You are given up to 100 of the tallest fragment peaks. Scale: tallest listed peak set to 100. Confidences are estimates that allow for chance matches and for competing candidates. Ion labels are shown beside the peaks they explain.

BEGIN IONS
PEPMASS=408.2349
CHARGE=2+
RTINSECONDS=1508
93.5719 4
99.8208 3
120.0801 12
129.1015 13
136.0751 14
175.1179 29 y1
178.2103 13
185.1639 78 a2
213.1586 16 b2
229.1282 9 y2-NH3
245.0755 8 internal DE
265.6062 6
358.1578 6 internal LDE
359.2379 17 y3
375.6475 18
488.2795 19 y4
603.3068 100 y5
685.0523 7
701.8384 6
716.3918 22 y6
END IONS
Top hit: VLDELAR [firm, 99%]
Modifications: none
Calculated mass: 814.4549 Da
Precursor mass error: +0.5 ppm
Share of listed intensity explained: 76%
Cleavages seen: 5 of 6
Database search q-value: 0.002
Measured neutral mass: 814.455 Da

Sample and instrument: Sampled organism(s): Mycolicibacterium smegmatis. Experimental condition: material: cells; genotype: ApeB-FLAG; treatment: anhydrotetracycline induction; dose: 10 ng/mL anhydrotetracycline; time: stationary phase (24 h); medium: Middlebrook 7H9 with 0.2% glycerol and 0.05% Tween 80; extract: anti-FLAG immunoprecipitation eluate. Digested with trypsin. The measurements used Orbitrap Fusion Lumos as the mass spectrometer and HCD for fragmentation.